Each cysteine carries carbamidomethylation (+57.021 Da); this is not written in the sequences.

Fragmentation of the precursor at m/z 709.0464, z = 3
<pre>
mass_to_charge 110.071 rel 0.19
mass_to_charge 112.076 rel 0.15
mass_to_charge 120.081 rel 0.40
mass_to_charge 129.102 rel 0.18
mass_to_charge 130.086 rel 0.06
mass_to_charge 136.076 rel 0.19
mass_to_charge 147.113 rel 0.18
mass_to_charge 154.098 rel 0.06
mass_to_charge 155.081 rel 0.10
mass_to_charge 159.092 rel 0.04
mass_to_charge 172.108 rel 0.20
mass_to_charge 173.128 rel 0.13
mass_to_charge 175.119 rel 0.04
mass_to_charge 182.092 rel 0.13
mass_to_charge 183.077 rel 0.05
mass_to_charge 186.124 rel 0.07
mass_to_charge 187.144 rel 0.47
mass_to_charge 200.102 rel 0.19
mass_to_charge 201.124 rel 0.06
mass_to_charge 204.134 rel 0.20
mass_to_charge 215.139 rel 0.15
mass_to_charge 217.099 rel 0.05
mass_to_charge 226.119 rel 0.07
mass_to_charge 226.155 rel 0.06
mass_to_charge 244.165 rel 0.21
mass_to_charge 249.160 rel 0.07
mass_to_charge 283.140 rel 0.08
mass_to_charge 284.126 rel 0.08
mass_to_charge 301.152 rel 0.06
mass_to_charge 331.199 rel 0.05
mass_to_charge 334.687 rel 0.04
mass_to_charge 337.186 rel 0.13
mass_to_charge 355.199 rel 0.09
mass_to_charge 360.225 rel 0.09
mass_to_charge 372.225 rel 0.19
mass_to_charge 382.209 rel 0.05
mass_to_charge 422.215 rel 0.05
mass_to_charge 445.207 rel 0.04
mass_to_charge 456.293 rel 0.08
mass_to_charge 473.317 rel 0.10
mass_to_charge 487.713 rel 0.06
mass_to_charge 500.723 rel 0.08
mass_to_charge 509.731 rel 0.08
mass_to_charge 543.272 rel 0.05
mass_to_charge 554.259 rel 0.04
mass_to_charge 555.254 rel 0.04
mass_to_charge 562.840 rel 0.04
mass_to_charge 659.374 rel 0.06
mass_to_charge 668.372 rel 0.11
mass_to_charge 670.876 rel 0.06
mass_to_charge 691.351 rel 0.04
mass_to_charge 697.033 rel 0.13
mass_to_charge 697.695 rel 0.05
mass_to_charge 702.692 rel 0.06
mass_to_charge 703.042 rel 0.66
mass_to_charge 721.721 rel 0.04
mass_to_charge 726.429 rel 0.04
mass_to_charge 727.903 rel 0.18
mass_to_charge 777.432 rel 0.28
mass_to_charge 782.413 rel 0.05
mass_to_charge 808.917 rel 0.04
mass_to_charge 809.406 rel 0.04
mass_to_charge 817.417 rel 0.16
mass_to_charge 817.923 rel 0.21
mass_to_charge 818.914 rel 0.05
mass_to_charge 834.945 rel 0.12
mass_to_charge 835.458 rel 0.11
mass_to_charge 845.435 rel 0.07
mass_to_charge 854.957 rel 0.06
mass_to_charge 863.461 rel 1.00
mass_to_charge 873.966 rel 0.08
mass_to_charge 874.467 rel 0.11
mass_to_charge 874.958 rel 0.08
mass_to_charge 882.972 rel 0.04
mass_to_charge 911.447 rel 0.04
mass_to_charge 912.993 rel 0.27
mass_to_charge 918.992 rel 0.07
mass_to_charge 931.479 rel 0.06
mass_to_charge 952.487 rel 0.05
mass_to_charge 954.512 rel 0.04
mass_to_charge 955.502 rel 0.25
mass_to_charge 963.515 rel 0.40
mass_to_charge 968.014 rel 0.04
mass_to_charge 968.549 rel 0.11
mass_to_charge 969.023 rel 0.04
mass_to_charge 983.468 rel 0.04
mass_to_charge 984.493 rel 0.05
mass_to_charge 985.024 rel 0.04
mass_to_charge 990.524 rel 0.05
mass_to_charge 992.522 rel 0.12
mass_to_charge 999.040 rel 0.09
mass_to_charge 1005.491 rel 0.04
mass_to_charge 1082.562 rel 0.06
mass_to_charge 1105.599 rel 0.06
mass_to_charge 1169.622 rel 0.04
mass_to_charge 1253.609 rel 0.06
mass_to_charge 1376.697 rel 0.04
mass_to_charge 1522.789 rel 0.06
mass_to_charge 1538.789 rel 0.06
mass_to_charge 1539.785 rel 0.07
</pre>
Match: QATVGDVNTDRPGLLDLK(fo)GK
Reliability: good
Next best: none
Mods: formylation on K18; Theoretical neutral mass: 2124.1175 Da; Explained intensity: 51%; Source protein: Acyl-CoA-binding protein (Dbi, P31786); Location: 34-53; Observed mass: 2124.117 Da; Order taken from the database: T9-D10, R11-D16
Fragment ions: 863.461 is y16^2; 703.042 is prec-18^3; 963.515 is y18^2; 777.432 is y14^2; 912.993 is y17^2; 817.923 is b16-18^2; 204.134 is y2; 172.108 is a2; 200.102 is b2; 147.113 is y1; 129.102 is y1-18; 727.903 is y13^2; 182.092 is b2-18; 173.128 is TV-28 internal; 834.945 is y15^2; 874.467 is b17-18^2; 473.317 is y4; 155.081 is PG internal; 999.040 is y19^2; 360.225 is y3; 283.140 is b3-18; 284.126 is b3-17; 874.958 is b17-17^2; 186.124 is y2-18; 130.086 is y1-17; 301.152 is b3; 854.957 is y16-17^2; 670.876 is y12^2; 201.124 is TV internal; 990.524 is y19-17^2; 952.487 is b18-18^2; 382.209 is b4-18; 183.077 is b2-17; 562.840 is y10^2; 554.259 is b6-18; 954.512 is y18-18^2

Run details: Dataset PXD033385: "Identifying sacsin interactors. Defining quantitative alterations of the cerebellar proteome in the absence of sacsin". Species in the dataset: Homo sapiens and Mus musculus. Experimental condition: strain: C57BL/6; material: cerebellum; genotype: wild type; extract: whole tissue lysate (8 M urea); method: Orbitrap Exploris 480. Digestion enzyme: trypsin. Frag. method: HCD.